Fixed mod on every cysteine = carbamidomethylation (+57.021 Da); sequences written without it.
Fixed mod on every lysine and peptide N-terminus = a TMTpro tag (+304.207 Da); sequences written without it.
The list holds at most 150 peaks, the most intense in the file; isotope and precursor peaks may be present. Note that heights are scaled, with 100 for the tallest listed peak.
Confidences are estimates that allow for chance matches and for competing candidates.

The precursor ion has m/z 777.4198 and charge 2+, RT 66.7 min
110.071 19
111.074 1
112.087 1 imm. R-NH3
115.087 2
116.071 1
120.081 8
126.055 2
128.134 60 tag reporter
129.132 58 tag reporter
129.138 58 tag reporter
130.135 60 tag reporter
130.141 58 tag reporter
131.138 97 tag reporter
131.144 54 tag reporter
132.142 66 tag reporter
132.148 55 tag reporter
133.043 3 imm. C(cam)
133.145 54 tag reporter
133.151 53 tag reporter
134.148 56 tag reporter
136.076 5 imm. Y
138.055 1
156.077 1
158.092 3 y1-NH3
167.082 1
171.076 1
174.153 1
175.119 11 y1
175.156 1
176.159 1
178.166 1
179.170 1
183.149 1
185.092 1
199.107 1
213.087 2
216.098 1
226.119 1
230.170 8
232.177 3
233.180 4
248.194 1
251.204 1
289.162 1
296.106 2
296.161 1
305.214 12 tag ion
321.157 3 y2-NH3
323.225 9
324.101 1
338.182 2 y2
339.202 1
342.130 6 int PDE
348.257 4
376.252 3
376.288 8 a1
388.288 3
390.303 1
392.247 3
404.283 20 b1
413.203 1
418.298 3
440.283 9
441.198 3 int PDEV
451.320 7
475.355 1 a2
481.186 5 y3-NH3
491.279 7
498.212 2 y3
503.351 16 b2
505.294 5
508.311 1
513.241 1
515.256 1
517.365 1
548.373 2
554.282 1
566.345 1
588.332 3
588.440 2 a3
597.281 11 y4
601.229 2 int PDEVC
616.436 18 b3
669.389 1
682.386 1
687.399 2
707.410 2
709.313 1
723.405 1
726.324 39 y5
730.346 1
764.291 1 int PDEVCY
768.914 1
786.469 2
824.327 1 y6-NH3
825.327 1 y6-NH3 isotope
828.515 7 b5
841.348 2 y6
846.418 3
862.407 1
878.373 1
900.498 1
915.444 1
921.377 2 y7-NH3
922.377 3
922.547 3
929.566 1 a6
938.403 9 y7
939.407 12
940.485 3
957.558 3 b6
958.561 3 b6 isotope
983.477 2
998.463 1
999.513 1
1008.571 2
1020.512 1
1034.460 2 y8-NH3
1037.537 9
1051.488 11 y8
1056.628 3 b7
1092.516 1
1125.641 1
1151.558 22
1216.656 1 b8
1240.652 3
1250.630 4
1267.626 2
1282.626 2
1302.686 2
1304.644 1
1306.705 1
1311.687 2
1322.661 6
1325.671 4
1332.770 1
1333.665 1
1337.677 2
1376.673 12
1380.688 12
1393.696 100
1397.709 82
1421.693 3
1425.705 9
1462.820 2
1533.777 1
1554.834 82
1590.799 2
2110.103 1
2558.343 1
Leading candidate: VVLPDEVCYR [very high, 99%]
Modified residues: only the fixed ones | Calculated monoisotopic mass: 1552.8244 Da | Mass error: +0.4 ppm | Matched intensity: 63% | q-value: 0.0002

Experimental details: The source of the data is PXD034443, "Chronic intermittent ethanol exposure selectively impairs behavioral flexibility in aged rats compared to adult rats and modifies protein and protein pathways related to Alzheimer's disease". This sample is of Rattus norvegicus origin. Sample details: material: hippocampus; time: aged (70 weeks old at start); tmt mix: ethanol gavage and water gavage rats; fraction: 23. The enzyme used for digestion was trypsin. The measurements were made on Q Exactive HF.